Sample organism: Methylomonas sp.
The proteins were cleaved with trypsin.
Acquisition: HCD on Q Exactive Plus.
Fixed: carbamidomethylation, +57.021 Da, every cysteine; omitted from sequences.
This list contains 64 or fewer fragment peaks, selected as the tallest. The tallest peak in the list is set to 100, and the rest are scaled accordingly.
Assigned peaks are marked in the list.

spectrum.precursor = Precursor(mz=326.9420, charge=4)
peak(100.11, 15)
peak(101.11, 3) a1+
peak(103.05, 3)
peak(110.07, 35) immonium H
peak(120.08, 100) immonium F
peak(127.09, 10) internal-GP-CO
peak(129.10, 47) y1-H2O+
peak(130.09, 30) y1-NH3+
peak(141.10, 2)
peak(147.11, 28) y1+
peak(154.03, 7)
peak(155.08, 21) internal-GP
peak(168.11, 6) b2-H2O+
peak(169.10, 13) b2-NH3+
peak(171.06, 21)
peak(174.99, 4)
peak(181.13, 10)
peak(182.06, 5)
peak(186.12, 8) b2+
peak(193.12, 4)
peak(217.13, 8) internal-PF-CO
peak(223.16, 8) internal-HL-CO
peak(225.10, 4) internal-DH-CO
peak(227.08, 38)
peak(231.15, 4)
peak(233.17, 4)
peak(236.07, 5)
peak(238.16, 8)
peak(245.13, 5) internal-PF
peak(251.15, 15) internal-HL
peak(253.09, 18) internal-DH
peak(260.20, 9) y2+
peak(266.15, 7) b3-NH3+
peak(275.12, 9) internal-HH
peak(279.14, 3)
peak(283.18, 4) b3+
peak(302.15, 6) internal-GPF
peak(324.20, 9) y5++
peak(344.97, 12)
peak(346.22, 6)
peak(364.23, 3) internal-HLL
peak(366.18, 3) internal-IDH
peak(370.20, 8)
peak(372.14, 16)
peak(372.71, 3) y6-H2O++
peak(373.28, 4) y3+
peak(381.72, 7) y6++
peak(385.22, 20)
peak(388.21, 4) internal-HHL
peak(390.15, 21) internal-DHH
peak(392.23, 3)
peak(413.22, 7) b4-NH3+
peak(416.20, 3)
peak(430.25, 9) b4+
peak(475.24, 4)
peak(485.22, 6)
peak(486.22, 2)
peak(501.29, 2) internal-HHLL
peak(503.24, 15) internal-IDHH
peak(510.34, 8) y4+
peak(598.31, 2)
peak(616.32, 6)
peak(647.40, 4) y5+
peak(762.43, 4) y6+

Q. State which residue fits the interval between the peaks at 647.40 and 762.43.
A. The spacing comes out at 115.03. That corresponds to aspartate (D), residue mass 115.03.

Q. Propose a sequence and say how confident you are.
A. {"KGPFIDHHLLK": "99%"}

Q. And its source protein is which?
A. Small ribosomal subunit protein uS19 (rpsS, A0A177NQG8, Methylomonas koyamae), residues 7 to 17.

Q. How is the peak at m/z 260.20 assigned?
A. It is y2+ at m/z 260.20: the last 2 residues (LK), charge 1+.